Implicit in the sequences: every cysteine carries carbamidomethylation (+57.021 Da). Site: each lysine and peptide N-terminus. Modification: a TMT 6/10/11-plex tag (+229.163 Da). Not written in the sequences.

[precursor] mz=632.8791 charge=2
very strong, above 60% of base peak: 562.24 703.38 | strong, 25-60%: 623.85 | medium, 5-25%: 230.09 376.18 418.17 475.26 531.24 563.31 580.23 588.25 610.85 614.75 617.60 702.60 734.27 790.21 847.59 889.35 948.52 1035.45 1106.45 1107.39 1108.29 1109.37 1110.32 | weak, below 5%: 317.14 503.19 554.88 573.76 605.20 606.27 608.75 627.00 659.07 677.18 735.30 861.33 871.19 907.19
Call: STLGDSVK (prob. 0.99)
Mods: only the fixed ones | Molecular formula: C49[13C]8H99N11[15N]2O18 | Precursor mass error: -0.3 ppm | Intensity explained: 72% | Bonds covered: 7 of 7 | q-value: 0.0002 | Organism: Mus musculus | Measured neutral mass: 1263.744 Da | Stretches of unproven order: none
Annotated peaks: y1 at 376.18, y2 at 475.26, y3 at 562.24, y4 at 677.18, y5 at 734.27, y6 at 847.59, y7 at 948.52, b1 at 317.14, b2 at 418.17, b3 at 531.24, b4 at 588.25, b5 at 703.38, b6 at 790.21, b7 at 889.35, a3 at 503.19, precursor-H2O^2 at 623.85, y3 isotope at 563.31, y5 isotope at 735.30

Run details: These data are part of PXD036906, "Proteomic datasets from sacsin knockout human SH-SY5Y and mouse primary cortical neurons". Material from Mus musculus was analysed. Protein cleavage by trypsin. MS2 fragmentation method: CID. Fragment m/z values are accurate only to about 0.5.